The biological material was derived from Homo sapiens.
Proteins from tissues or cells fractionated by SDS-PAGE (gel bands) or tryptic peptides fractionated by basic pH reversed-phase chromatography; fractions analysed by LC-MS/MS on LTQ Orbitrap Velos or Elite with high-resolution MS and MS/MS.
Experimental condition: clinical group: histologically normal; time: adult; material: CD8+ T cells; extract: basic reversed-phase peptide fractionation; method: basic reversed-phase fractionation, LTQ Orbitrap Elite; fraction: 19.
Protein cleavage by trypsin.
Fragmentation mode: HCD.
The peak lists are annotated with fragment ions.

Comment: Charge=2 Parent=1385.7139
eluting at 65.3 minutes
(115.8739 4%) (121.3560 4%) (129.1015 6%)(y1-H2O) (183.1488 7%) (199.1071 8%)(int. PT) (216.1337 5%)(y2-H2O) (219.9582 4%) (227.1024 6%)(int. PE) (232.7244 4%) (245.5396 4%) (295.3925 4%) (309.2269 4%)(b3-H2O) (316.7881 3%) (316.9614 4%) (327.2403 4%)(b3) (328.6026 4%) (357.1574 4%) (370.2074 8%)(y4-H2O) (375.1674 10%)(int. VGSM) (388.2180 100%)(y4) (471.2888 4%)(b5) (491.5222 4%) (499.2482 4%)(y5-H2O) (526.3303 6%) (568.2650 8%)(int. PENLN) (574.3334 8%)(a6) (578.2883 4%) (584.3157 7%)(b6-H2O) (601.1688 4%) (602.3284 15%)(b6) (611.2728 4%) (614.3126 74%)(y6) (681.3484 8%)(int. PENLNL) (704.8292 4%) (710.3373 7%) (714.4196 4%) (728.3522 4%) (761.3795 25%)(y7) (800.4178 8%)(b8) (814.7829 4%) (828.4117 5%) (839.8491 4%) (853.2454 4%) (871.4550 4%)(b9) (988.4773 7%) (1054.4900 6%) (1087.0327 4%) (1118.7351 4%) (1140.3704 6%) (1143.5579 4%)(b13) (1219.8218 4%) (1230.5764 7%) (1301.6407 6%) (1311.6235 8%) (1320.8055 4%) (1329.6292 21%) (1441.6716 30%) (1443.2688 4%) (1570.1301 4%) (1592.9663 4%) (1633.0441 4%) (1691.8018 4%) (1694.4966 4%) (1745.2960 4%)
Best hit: KVVGSMPTAGSAGSVPENLNLFPEPGSK
Est. probability: 90%
Chemical formula: C121H196N32O40S
Calculated mass: 2769.4007 Da
Precursor mass error: +4.5 ppm
From protein: Stromal membrane-associated protein 2 (SMAP2, Q8WU79)
Taxon: Homo sapiens